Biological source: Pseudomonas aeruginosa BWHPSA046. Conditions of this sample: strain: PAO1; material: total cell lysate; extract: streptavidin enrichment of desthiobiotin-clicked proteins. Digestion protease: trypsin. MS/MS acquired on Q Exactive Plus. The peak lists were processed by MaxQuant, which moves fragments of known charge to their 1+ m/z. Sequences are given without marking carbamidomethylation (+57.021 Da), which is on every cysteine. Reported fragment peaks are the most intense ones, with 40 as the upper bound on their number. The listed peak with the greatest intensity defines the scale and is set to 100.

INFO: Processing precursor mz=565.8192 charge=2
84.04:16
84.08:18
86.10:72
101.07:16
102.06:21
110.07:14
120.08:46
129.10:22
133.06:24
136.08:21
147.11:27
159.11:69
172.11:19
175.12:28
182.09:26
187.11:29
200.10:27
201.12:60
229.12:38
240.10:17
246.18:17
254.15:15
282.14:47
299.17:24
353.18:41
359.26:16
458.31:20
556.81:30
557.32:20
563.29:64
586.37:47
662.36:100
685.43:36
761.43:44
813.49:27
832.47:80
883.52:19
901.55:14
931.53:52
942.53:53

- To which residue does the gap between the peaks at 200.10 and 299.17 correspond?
  For a gap of 99.07, the match is valine (V), with residue mass 99.07.

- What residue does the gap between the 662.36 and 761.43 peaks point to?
  The gap equals 99.07 and corresponds to valine (V), which has a residue mass of 99.07.

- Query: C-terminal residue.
  Arginine [R].

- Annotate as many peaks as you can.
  {"y1 +R": 175.12, "y5": 563.29, "y6 +V": 662.36, "y7 +V": 761.43, "y8 +A": 832.47, "y9 +V": 931.53, "b2 +QA": 200.10, "b3 +V": 299.17, "b2-H2O": 182.09, "b3-NH3": 282.14, "b4-NH3": 353.18, "a1": 101.07, "a2": 172.11, "parent-H2O(2+)": 556.81, "imm Q-NH3": 84.04, "imm Y": 136.08}

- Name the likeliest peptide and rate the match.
  QAVAVVGYPAR - near certain, 99%

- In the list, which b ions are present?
  b2 and b3.